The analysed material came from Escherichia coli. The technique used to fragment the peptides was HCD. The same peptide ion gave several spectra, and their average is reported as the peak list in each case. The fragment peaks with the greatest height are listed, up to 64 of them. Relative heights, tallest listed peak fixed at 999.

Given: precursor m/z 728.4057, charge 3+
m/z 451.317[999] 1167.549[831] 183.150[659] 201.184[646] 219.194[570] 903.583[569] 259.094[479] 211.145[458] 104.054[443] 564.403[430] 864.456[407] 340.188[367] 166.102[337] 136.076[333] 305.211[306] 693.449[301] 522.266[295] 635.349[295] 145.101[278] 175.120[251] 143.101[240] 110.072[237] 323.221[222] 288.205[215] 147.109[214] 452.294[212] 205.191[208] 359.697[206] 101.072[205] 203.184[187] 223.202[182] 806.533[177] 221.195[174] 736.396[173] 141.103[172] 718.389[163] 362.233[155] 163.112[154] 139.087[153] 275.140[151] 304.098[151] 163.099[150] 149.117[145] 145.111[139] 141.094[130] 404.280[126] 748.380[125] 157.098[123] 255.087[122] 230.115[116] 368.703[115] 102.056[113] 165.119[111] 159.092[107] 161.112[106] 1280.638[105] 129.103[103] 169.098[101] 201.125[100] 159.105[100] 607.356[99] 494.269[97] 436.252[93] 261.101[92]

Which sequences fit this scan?
(+304.21)-GC(+57.02)LTQMGDIPLEIK(+304.21)
Confidence: very high, 99%

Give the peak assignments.
m/z 451.317: y1
m/z 1167.549: b8
m/z 903.583: y5
m/z 104.054: imm(M)
m/z 564.403: y2
m/z 864.456: b5
m/z 340.188: internal-PLE
m/z 305.211: whole tag
m/z 693.449: y3
m/z 522.266: b2
m/z 635.349: b3
m/z 452.294: y5²⁺
m/z 101.072: imm(Q)
m/z 806.533: y4
m/z 736.396: b4
m/z 718.389: b4-H2O
m/z 362.233: b1
m/z 304.098: internal-MGD
m/z 102.056: imm(E)
m/z 1280.638: b9
m/z 607.356: a3
m/z 494.269: a2

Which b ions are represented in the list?
b1, b2, b3, b4, b5, b8 and b9.